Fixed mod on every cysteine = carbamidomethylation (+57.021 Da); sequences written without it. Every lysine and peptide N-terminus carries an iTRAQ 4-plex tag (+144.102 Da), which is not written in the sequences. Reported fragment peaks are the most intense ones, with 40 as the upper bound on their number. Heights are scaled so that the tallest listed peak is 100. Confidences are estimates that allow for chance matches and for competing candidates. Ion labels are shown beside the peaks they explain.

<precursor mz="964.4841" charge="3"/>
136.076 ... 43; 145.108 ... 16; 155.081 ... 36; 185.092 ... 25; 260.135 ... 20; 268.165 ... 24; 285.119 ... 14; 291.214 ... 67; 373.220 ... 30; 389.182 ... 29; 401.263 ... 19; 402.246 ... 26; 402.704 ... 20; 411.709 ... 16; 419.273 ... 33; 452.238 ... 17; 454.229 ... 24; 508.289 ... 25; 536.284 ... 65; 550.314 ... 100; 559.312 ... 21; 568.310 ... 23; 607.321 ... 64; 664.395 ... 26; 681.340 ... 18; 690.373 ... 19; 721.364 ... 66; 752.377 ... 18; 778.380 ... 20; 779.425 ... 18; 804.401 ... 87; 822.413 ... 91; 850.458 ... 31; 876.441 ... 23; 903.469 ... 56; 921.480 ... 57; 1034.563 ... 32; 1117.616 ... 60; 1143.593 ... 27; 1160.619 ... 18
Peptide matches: no peptide assigned
Measured neutral mass: 2890.430 Da

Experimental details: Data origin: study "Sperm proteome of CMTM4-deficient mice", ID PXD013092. organism=Mus musculus. Peptides were generated by digestion with trypsin. Source instrument: Q Exactive.